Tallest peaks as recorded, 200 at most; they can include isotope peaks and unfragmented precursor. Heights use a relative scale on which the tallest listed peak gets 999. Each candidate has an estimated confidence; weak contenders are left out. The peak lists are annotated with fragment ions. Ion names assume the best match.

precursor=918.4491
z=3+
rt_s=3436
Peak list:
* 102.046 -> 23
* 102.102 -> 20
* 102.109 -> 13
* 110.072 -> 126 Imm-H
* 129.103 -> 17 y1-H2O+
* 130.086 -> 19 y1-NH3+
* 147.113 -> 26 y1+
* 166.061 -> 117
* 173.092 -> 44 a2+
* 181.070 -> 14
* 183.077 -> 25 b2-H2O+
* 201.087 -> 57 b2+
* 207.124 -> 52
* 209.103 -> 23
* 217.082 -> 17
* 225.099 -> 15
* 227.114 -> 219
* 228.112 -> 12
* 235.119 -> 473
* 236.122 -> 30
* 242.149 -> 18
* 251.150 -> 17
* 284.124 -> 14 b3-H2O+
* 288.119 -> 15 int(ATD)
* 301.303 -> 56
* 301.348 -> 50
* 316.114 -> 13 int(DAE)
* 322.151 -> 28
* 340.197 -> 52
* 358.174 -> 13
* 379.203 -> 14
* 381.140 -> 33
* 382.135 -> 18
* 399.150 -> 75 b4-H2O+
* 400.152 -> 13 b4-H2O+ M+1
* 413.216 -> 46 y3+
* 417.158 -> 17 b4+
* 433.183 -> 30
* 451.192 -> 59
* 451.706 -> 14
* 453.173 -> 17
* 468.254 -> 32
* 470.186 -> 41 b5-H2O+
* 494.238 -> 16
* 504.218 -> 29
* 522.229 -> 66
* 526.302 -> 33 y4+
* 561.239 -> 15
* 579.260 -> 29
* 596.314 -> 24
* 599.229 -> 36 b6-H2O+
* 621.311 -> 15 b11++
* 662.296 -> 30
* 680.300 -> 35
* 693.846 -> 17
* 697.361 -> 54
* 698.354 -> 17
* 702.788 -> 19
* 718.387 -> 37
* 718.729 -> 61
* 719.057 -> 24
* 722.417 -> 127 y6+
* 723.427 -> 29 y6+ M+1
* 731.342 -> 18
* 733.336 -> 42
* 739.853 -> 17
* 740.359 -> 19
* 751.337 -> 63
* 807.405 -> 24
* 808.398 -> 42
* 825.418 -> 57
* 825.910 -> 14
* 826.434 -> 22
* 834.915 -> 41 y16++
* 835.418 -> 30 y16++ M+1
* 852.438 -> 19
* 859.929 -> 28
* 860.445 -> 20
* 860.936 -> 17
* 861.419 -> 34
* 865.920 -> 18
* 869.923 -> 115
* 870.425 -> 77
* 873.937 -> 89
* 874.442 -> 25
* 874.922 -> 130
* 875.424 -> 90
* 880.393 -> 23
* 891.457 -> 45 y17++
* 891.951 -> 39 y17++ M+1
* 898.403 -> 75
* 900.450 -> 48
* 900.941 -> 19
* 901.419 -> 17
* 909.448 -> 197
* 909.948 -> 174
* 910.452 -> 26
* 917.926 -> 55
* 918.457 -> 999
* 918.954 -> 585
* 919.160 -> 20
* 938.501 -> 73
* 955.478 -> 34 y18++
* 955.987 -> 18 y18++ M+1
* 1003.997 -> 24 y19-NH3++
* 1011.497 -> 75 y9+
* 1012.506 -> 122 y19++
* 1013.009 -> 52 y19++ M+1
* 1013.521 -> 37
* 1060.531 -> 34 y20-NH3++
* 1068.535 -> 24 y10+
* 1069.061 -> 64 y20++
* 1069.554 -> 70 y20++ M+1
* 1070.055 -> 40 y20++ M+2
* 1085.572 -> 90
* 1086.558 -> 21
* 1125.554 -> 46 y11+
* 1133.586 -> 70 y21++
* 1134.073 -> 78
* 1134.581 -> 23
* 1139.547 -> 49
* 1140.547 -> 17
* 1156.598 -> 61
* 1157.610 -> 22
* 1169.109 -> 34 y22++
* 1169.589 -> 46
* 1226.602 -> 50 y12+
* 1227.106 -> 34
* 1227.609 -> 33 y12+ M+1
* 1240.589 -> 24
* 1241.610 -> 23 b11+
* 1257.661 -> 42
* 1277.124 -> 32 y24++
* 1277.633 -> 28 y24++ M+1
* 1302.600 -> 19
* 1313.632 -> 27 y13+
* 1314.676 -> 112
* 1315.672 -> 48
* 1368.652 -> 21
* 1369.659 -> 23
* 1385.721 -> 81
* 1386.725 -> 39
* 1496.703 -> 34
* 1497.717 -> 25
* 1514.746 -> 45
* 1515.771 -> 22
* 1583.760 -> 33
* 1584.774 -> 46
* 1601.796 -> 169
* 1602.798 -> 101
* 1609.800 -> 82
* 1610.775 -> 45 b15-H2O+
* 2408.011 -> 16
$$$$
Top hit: EATDAELNQLRAQSTGGSSDPVLHEK
Estimated confidence: very strong
Next best: none
Modified residues: none
Calculated monoisotopic mass: 2752.3264 Da
Share of listed intensity explained: 22%
Bond coverage: 18 of 25
Organism: Mus musculus
Measured neutral mass: 2752.325 Da
Residues whose order the peaks leave open: E1-A2, T3-D4, A12-Q13, S18-D20, P21-V22, H24-E25

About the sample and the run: Species of origin: Mus musculus. Experimental condition: strain: C57BL/10J; extract: SDS lysate, MED FASP LysC and trypsin digest. The digesting enzyme was trypsin. Spectra were recorded on Q Exactive HF using HCD fragmentation.